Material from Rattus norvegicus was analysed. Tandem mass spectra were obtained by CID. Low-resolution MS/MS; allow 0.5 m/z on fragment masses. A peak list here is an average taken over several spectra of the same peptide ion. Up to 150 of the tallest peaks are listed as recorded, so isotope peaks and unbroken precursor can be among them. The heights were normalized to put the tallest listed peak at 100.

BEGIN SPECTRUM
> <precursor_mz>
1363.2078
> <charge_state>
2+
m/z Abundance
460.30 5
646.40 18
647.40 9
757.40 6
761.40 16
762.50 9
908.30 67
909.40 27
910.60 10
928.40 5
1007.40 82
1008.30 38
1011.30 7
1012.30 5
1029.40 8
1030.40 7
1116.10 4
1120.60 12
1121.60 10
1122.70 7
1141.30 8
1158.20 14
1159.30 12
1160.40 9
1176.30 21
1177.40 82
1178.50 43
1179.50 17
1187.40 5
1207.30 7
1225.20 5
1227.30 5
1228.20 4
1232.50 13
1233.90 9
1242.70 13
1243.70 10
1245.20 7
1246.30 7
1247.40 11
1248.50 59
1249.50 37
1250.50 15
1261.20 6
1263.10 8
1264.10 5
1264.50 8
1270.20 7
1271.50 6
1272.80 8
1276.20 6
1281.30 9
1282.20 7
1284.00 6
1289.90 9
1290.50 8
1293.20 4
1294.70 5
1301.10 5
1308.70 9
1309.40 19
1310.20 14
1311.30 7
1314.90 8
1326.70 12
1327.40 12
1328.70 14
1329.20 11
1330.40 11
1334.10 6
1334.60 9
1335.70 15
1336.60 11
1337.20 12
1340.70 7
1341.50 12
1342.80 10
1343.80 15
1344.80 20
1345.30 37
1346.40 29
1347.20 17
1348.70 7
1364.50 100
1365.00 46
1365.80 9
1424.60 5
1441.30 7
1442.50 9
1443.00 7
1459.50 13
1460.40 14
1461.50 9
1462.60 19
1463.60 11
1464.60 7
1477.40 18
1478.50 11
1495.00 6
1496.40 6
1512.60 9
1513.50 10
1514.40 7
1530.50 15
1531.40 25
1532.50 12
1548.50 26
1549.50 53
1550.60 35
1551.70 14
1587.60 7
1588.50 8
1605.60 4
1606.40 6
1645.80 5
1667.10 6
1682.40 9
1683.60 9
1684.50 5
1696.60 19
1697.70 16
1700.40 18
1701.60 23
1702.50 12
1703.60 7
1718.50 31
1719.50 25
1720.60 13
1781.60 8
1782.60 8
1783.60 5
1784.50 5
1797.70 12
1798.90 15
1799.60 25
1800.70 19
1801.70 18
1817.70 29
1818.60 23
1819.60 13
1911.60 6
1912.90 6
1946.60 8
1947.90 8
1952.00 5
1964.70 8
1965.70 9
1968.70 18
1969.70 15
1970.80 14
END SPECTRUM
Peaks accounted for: 460.30 [y4]; 908.30 [y7 +FDW]; 1007.40 [y8 +V]; 1177.40 [y10 +GL]; 1248.50 [y11 +A]; 1462.60 [y13 +TL]; 1549.50 [y14 +S]; 1696.60 [y15 +F]; 1797.70 [y16 +T]; 1968.70 [y18 +GN]; 928.40 [b9]; 1029.40 [b10 +T]; 1176.30 [b11 +F]; 1548.50 [b15]; 1605.60 [b16 +G]; 1718.50 [b17 +L]; 1817.70 [b18 +V]; 1964.70 [b19 +F]; 1011.30 [b10-H2O]; 1459.50 [b14-H2O]; 1530.50 [b15-H2O]; 1587.60 [b16-H2O]; 1588.50 [b16-NH3]; 1701.60 [b17-NH3]; 909.40 [y7 iso1]; 1008.30 [y8 iso1]; 1030.40 [b10 iso1]; 1178.50 [y10 iso1]; 1249.50 [y11 iso1]; 1463.60 [y13 iso1]; 1550.60 [y14 iso1]; 1697.70 [y15 iso1]; 1702.50 [b17-NH3 iso1]; 1719.50 [b17 iso1]; 1818.60 [b18 iso1]; 1965.70 [b19 iso1]; 1969.70 [y18 iso1]
Peptide matches:
1. IQALDSEGNTFSTLAGLVFDWTIVK [very high, 99%]
Modifications: none | Calculated mass: 2724.4010 Da | Explained intensity: 42% | Order taken from the database: I1-E7, G8-N9, T13-L14, D20-W21, T22-K25